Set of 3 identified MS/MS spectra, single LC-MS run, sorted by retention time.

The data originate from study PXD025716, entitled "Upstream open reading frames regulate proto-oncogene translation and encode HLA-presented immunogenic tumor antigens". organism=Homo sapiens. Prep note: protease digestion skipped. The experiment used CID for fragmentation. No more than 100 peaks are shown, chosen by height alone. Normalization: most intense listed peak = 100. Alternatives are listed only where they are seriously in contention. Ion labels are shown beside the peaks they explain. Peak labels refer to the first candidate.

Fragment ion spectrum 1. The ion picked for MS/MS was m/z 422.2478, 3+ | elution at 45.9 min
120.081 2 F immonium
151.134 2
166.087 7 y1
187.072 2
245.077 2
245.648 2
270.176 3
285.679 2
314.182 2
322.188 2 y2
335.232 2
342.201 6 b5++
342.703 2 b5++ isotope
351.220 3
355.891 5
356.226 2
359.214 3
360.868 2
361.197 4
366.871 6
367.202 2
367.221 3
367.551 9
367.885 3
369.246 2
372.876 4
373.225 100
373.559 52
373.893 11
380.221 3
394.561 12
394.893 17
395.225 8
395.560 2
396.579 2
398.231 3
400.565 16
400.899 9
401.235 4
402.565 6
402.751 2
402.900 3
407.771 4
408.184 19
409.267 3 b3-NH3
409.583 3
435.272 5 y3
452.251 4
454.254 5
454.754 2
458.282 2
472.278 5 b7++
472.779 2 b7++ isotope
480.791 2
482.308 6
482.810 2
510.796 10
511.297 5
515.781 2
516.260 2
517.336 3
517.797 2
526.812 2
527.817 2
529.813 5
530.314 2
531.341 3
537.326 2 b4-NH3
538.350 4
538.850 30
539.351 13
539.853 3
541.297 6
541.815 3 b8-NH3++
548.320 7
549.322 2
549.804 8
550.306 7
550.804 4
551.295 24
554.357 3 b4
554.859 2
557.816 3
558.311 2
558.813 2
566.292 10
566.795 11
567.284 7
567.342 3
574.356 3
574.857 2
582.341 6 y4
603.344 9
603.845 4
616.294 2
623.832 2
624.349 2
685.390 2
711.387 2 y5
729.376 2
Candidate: RRLQEFLRF
Estimated probability: 0.90
Chemical formula: C58H93N19O13
Mass error: +1.2 ppm
Explained intensity: 8%
Cleavages seen: 5 of 8
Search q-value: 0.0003
Precursor neutral mass: 1263.722 Da
Order taken from the database: R1-Q4

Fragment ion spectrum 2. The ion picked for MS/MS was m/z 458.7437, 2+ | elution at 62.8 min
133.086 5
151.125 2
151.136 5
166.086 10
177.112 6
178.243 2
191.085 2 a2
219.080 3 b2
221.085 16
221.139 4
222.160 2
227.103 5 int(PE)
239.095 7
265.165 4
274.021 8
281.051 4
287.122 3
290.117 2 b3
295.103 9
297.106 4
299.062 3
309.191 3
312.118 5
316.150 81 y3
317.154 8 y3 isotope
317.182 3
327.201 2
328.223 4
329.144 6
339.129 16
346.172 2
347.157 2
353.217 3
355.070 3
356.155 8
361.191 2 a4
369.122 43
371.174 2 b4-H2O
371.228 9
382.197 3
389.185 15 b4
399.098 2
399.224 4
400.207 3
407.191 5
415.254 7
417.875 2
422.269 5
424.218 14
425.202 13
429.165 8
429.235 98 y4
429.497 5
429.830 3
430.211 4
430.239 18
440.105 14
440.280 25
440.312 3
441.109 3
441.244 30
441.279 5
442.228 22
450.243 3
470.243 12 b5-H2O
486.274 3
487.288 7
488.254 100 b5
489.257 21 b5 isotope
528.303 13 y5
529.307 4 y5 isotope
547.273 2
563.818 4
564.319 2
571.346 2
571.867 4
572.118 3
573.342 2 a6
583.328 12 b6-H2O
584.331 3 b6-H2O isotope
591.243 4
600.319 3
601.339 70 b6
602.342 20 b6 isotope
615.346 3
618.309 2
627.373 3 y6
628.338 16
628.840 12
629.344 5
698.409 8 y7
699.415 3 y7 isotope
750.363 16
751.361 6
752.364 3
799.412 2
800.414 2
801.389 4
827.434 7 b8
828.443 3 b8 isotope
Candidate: SMAVVIPEA
Estimated probability: 0.99
Chemical formula: C40H69N9O13S
Mass error: -0.8 ppm
Explained intensity: 49%
Cleavages seen: 6 of 8
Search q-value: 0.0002
Precursor neutral mass: 915.473 Da
Order taken from the database: S1-M2, P7-E8

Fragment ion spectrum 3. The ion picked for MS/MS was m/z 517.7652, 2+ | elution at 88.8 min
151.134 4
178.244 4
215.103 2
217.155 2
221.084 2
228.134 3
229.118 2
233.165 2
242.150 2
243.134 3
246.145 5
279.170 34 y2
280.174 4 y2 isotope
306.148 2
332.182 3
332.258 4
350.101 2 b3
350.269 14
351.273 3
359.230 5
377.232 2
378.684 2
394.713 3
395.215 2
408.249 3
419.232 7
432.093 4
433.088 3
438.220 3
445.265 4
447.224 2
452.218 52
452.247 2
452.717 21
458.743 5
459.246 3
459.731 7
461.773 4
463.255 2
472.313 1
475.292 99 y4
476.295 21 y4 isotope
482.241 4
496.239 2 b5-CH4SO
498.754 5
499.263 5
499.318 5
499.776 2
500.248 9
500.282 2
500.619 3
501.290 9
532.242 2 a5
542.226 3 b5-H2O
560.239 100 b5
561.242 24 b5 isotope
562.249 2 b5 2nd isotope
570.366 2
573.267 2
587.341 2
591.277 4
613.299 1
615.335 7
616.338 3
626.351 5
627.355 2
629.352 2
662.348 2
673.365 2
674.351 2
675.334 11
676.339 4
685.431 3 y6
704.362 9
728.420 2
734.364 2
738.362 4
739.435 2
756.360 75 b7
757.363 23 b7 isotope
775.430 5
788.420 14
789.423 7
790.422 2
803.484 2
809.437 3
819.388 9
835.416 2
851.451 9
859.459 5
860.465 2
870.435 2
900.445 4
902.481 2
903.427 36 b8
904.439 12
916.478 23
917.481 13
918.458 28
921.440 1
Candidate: SM[Oxidation]DPLPVFL
Estimated probability: 0.99
Chemical formula: C48H75N9O14S
Mass error: +0.4 ppm
Explained intensity: 49%
Cleavages seen: 4 of 8
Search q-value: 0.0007
Precursor neutral mass: 1033.516 Da
Order taken from the database: S1-D3, P4-L5, P6-V7